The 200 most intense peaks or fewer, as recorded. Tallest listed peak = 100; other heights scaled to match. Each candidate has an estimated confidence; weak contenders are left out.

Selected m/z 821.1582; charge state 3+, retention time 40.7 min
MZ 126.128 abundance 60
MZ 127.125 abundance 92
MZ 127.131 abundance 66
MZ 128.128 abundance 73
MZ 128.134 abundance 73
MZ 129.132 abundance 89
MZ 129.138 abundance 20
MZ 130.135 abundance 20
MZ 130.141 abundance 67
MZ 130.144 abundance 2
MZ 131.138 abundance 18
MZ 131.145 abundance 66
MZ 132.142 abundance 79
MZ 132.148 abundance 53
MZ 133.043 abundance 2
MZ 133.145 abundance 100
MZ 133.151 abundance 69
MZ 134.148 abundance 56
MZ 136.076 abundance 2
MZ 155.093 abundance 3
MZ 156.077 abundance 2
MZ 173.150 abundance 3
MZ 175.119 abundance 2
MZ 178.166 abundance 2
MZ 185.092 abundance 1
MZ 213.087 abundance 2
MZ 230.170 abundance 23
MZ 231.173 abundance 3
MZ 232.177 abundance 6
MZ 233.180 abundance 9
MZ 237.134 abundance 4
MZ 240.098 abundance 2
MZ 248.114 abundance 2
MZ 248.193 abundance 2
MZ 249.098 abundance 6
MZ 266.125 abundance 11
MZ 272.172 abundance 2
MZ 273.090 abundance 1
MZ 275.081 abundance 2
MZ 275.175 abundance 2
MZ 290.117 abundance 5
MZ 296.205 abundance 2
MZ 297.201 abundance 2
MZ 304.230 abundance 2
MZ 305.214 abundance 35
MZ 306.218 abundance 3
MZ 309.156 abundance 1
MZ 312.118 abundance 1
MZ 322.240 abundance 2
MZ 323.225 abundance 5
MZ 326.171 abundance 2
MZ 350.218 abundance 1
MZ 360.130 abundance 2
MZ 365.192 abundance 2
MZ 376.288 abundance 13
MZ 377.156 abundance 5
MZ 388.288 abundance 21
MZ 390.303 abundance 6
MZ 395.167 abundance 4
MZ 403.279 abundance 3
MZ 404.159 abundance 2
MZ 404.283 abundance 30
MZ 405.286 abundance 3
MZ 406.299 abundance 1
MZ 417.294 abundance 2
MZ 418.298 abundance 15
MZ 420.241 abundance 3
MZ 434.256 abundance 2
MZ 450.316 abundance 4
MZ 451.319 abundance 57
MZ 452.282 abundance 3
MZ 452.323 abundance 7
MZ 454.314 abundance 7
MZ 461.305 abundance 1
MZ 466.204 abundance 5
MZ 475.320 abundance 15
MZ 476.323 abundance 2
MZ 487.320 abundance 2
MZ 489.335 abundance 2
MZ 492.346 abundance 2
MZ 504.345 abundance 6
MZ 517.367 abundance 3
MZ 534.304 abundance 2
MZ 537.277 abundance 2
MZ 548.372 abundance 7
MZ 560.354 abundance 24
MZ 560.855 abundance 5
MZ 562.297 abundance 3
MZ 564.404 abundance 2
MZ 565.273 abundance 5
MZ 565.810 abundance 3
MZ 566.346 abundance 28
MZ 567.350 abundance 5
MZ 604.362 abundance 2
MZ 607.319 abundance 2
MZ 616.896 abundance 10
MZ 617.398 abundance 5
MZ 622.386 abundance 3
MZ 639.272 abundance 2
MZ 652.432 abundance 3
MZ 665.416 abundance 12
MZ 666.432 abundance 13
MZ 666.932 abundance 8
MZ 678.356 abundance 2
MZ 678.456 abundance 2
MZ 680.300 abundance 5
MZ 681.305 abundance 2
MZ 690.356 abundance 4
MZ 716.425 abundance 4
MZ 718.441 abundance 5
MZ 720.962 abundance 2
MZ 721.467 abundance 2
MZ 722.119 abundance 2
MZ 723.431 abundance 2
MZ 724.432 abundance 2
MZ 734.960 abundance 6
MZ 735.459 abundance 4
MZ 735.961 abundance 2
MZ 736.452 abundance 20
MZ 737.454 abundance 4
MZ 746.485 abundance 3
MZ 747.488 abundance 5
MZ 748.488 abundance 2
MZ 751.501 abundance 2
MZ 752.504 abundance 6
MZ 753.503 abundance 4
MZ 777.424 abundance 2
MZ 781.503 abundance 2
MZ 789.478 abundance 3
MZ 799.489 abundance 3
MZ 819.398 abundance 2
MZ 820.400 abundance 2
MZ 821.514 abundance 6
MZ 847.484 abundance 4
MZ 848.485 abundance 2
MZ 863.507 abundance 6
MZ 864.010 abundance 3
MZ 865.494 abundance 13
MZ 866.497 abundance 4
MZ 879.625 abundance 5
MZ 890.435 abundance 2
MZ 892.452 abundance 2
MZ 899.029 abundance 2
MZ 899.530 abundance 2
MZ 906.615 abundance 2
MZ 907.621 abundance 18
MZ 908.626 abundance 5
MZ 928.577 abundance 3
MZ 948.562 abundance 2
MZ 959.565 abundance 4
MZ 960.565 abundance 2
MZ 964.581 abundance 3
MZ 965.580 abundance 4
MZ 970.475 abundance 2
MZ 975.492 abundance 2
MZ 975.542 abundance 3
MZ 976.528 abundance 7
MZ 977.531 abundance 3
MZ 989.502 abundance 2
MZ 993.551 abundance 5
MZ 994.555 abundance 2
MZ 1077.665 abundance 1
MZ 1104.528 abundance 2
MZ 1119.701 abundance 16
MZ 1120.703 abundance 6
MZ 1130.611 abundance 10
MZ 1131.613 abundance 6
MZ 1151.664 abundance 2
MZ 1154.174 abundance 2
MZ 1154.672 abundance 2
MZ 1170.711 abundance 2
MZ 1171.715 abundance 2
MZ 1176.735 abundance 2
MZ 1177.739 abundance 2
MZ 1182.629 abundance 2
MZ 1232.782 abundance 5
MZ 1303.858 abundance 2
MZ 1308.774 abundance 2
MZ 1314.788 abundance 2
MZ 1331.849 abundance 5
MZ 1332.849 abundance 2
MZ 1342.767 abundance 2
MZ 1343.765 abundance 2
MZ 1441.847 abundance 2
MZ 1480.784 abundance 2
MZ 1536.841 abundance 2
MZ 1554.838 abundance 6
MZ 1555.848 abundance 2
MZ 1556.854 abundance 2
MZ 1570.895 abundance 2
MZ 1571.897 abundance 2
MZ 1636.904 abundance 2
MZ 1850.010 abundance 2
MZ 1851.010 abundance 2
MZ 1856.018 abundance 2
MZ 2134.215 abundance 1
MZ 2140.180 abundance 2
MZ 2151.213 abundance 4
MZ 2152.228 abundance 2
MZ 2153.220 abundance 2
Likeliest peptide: (tmtpro)-VAK(tmtpro)PDLVHQEAVDK(tmtpro), 99%
Elemental formula: C92[13C]21H188N22[15N]6O31 | Calculated mass: 2460.4522 Da | Error: +0.2 ppm | Share of listed intensity explained: 82% | Measured neutral mass: 2460.453 Da
Ions assigned:
126.128,tag reporter
127.125,tag reporter
127.131,tag reporter
128.128,tag reporter
128.134,tag reporter
129.132,tag reporter
129.138,tag reporter
130.135,tag reporter
130.141,tag reporter
130.144,tag reporter
131.138,tag reporter
131.145,tag reporter
132.142,tag reporter
132.148,tag reporter
133.145,tag reporter
133.151,tag reporter
134.148,tag reporter
185.092,int. PD-CO
213.087,int. PD
237.134,int. VH
266.125,int. HQ
305.214,intact tag
306.218,intact tag isotope
326.171,int. PDL
350.218,int. LVH
365.192,int. VHQ
376.288,a1
377.156,int. HQE-H2O
395.167,int. HQE
404.283,b1
405.286,b1 isotope
451.319,y1
452.323,y1 isotope
454.314,b3²⁺
466.204,int. HQEA
475.320,b2
476.323,b2 isotope
504.345,int. AK(tmtpro)
560.354,b5²⁺
560.855,b5²⁺ isotope
562.297,int. PDLVH
565.810,y7²⁺
566.346,y2
567.350,y2 isotope
616.896,b6²⁺
617.398,b6²⁺ isotope
665.416,y3
666.432,b7²⁺
666.932,b7²⁺ isotope
690.356,int. PDLVHQ
716.425,int. AK(tmtpro)PD
718.441,y4-H2O
734.960,b8²⁺
735.459,b8²⁺ isotope
735.961,b8²⁺ 2nd isotope
736.452,y4
737.454,y4 isotope
847.484,y5-H2O
848.485,y5-H2O isotope
863.507,b10²⁺
864.010,b10²⁺ isotope
865.494,y5
866.497,y5 isotope
879.625,a3
899.029,b11²⁺
899.530,b11²⁺ isotope
907.621,b3
908.626,b3 isotope
948.562,b12²⁺
975.542,y6-H2O
976.528,y6-NH3
977.531,y6-NH3 isotope
993.551,y6
994.555,y6 isotope
1119.701,b5
1120.703,b5 isotope
1130.611,y7
1131.613,y7 isotope
1232.782,b6
1303.858,a7
1331.849,b7
1332.849,b7 isotope
1342.767,y9
1343.765,y9 isotope
1536.841,y11-H2O
1554.838,y11
1555.848,y11 isotope
1556.854,y11 2nd isotope

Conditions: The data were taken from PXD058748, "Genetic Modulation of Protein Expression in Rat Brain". Derived from Rattus norvegicus. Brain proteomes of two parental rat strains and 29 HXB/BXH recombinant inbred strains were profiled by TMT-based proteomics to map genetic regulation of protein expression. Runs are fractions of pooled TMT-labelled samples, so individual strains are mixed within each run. Recorded for this sample: material: whole brain. The proteins had been digested by trypsin. Precursors were fragmented using HCD; instrument: Orbitrap Fusion.